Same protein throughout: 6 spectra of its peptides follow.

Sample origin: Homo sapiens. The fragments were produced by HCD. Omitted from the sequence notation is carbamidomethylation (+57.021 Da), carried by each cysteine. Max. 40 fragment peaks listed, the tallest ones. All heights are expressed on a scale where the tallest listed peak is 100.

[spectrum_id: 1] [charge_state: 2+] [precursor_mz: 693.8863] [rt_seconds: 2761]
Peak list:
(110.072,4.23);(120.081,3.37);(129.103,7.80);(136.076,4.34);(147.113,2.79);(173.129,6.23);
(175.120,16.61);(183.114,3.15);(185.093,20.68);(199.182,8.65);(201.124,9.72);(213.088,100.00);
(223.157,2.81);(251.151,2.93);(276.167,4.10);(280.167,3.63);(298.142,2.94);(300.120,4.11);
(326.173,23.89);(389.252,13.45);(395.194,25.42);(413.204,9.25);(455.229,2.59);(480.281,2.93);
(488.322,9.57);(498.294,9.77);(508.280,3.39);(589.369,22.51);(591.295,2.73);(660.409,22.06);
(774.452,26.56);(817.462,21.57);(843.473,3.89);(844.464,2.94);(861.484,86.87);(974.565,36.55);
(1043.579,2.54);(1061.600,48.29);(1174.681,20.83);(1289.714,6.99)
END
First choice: PDLSLSNATVLTR
P(correct): 99%
Other possibilities: none in contention
Fragment ions:
213.088 b2
861.484 y8
1061.600 y10
974.565 y9
774.452 y7
395.194 b4-H2O
326.173 b3
589.369 y5
660.409 y6
1174.681 y11
185.093 a2
175.120 y1
389.252 y3
201.124 int LS
488.322 y4
413.204 b4
1289.714 y12
173.129 int LS-CO
276.167 y2
843.473 y8-H2O
508.280 b5-H2O
183.114 int LS-H2O
844.464 y8-NH3
1043.579 y10-H2O

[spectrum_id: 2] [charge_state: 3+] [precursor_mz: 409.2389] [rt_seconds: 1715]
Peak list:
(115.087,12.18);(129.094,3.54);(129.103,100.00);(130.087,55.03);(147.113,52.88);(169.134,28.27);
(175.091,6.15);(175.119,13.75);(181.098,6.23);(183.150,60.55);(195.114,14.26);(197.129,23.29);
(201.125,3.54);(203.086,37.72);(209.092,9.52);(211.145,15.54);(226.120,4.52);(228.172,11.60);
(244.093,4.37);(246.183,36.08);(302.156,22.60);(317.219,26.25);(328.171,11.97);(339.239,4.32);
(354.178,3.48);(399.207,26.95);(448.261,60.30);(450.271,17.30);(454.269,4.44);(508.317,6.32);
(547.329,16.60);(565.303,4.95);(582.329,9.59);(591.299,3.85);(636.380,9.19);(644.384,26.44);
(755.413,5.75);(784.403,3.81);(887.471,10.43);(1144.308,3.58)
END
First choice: PIKDQPVMAVK
P(correct): 99%
Other possibilities: none in contention
Fragment ions:
129.103 y1-H2O
183.150 a2
448.261 y4
130.087 y1-NH3
147.113 y1
203.086 int MA
246.183 y2
169.134 int PV-CO
399.207 int PVMA
644.384 y6
317.219 y3
197.129 int PV
302.156 int VMA
547.329 y5
211.145 b2
328.171 int PVM
228.172 y2-H2O
887.471 y8
582.329 b5
175.091 int MA-CO
755.413 y7-NH3
565.303 b5-NH3
226.120 int QP
454.269 b4
244.093 int DQ
339.239 b3

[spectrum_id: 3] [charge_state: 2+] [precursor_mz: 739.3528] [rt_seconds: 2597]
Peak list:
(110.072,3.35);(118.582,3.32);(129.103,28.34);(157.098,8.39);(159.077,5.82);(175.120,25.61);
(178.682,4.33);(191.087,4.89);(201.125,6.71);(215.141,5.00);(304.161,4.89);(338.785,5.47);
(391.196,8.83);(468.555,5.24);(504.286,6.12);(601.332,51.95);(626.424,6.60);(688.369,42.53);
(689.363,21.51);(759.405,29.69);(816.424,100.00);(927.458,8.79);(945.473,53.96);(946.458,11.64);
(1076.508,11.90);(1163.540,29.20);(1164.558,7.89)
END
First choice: GVGTSMEGASPLSER
P(correct): 99%
Other possibilities: none in contention
Fragment ions:
816.424 y8
945.473 y9
601.332 y5
688.369 y6
759.405 y7
1163.540 y11
129.103 a2
175.120 y1
1076.508 y10
391.196 y3
927.458 y9-H2O
157.098 b2
201.125 int LS
504.286 y4
159.077 int GT
304.161 y2

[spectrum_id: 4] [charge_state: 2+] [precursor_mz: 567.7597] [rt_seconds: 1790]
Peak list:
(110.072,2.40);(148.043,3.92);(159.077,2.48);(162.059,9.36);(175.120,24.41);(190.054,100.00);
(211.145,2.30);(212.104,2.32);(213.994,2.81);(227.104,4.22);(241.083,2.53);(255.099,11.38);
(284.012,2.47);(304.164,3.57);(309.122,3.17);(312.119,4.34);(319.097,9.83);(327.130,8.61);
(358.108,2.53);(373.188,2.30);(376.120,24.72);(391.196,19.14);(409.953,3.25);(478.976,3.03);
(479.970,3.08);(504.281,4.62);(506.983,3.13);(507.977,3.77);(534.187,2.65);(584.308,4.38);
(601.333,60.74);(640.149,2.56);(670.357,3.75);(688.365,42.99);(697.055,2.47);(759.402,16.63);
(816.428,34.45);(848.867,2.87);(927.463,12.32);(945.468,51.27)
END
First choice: [+42.0106]-M[+15.9949]EGASPLSER
P(correct): 99%
Other possibilities: none in contention
Fragment ions:
190.054 b1
601.333 y5
945.468 y9
688.365 y6
816.428 y8
376.120 b3
175.120 y1
391.196 y3
759.402 y7
927.463 y9-H2O
255.099 b2-CH4SO
319.097 b2
162.059 a1
504.281 y4
584.308 y5-NH3
312.119 b3-CH4SO
670.357 y6-H2O
304.164 y2
534.187 b5
358.108 b3-H2O
159.077 int AS
373.188 y3-H2O
211.145 int PL

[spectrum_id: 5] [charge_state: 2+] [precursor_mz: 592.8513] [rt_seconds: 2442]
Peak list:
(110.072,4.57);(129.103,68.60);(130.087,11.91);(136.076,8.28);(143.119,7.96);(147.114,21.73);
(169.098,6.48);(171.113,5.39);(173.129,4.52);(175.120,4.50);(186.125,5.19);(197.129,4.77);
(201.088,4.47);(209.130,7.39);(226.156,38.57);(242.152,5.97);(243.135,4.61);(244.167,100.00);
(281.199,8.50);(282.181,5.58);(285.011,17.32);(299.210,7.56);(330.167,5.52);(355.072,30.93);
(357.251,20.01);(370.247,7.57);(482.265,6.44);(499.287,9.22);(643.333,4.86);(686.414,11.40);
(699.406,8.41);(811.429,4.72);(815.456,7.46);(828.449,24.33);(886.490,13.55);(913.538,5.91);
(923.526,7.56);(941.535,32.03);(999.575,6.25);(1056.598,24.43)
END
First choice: KGLAESLELPK
P(correct): 99%
Other possibilities: none in contention
Fragment ions:
244.167 y2
129.103 y1-H2O
226.156 y2-H2O
941.535 b9
1056.598 y10
828.449 b8
147.114 y1
357.251 y3
886.490 y8
130.087 y1-NH3
686.414 y6
499.287 b5
281.199 b3-H2O
699.406 b7
143.119 int GL-CO
370.247 b4
923.526 b9-H2O
299.210 b3
815.456 y7
169.098 b2-NH3
482.265 b5-NH3
999.575 y9
242.152 int GLA
913.538 a9
282.181 b3-NH3
330.167 int ESL
171.113 int GL
186.125 b2
811.429 b8-NH3
243.135 int LE
201.088 int AE

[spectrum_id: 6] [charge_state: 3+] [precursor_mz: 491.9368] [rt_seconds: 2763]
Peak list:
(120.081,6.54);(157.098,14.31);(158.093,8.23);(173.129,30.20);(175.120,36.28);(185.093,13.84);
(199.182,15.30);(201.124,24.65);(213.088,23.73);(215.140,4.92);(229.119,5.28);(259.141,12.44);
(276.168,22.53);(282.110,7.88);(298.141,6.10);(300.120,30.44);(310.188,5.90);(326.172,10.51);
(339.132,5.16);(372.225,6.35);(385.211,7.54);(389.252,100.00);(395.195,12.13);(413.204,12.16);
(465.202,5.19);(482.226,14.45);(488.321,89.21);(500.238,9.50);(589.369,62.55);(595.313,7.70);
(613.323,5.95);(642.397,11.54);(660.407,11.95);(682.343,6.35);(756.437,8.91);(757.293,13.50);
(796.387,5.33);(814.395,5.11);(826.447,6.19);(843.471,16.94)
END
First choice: SPDLSLSNATVLTR
P(correct): 99%
Other possibilities: none in contention
Fragment ions:
389.252 y3
488.321 y4
589.369 y5
175.120 y1
300.120 b3
173.129 int LS-CO
201.124 int LS
213.088 int PD
276.168 y2
843.471 y8-H2O
482.226 b5-H2O
157.098 a2
185.093 b2
259.141 y2-NH3
413.204 b4
395.195 b4-H2O
660.407 y6
642.397 y6-H2O
326.172 int PDL
500.238 b5
756.437 y7-H2O
158.093 y1-NH3
282.110 b3-H2O
595.313 b6-H2O
385.211 a4
372.225 y3-NH3
682.343 b7-H2O
613.323 b6
796.387 b8-H2O
229.119 int DL
814.395 b8
215.140 int LT

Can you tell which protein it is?
Fanconi anemia group E protein (FANCE, Q9HB96).

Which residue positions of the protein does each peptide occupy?
GVGTSMEGASPLSER (145-159), MEGASPLSER (150-159), PIKDQPVMAVK (250-260), KGLAESLELPK (272-282), SPDLSLSNATVLTR (352-365), PDLSLSNATVLTR (353-365).

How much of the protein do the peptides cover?
In residues: 51 of 536, or 10%.